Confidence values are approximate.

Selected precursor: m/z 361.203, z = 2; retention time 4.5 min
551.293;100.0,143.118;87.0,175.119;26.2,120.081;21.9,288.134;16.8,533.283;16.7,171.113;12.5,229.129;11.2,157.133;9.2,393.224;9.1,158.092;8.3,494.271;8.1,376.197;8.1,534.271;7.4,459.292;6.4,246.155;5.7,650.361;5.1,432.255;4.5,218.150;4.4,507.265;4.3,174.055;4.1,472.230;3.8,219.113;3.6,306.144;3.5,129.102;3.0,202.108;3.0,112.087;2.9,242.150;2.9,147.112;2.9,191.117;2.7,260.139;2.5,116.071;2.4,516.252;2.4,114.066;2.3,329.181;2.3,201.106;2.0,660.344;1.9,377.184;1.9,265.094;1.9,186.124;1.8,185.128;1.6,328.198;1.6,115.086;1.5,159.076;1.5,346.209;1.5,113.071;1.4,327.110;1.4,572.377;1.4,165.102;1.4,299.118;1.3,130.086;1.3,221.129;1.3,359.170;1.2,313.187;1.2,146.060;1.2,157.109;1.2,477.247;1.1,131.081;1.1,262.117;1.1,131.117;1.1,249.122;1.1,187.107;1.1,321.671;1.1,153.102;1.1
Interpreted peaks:
175.119	y1 +R
246.155	y2 +A
393.224	y3 +F
494.271	y4 +T
551.293	y5 +G
650.361	y6 +V
171.113	b2 +AV
329.181	b4 +GT
157.109	y1-H2O
158.092	y1-NH3
229.129	y2-NH3
376.197	y3-NH3
477.247	y4-NH3
533.283	y5-H2O
534.271	y5-NH3
153.102	b2-H2O
143.118	a2
131.081	int. GT-CO
159.076	int. GT
191.117	int. FA-CO
219.113	int. FA
221.129	int. TF-CO
249.122	int. TF
288.134	int. GTF-H2O
306.144	int. GTF
377.184	int. GTFA
112.087	imm. R-NH3
120.081	imm. F
Sequence: AVGTFAR
Confidence: confident, 99%
Modifications: none
Calculated mass: 720.3919 Da
Cleavages seen: 6 of 6
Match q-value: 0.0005
Precursor neutral mass: 720.391 Da
Order taken from the database: none

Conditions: Recorded for this sample: material: cells. Digestion enzyme: trypsin. The peptides were measured on Orbitrap Fusion Lumos.